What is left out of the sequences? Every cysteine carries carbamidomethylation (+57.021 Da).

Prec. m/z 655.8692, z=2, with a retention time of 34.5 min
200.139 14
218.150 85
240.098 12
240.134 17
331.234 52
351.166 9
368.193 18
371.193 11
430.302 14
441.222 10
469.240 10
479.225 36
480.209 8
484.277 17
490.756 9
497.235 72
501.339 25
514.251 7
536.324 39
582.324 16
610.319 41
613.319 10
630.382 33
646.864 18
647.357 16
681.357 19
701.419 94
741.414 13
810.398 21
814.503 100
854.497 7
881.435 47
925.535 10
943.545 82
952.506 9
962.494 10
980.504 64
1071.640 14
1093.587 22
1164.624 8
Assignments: 200.139 (y2-H2O), 218.150 (y2), 240.098 (b2), 331.234 (y3), 351.166 (b3-NH3), 368.193 (b3), 371.193 (internal-AEAV), 430.302 (y4), 441.222 (b8 2+), 469.240 (a4), 479.225 (b4-H2O), 480.209 (b4-NH3), 490.756 (b9 2+), 497.235 (b4), 501.339 (y5), 536.324 (y10 2+), 582.324 (a5), 610.319 (b5), 630.382 (y6), 646.864 (precursor-H2O 2+), 647.357 (precursor-NH3 2+), 681.357 (b6), 701.419 (y7), 810.398 (b7), 814.503 (y8), 881.435 (b8), 925.535 (y9-H2O), 943.545 (y9), 952.506 (a9), 962.494 (b9-H2O), 980.504 (b9), 1071.640 (y10), 1093.587 (b10), 1164.624 (b11)
Proposed peptides:
- [-17.0265]-QQKELAEAVIAK (secure, 99%)
Modified residues: cyclisation to pyroglutamate on the N-terminus | Molecular formula: C58H99N15O19 | Precursor error: -0.2 ppm | Matched intensity: 94% | Cleavages seen: 10 of 11 | Taxon: Chaetomium thermophilum

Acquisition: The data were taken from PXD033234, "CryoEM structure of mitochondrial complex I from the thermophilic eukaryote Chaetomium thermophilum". Derived from Thermochaetoides thermophila. Sample details: material: purified mitochondrial complex I. Enzymatic digestion was performed using trypsin. Instrument: Orbitrap Fusion Lumos (fragmentation by HCD).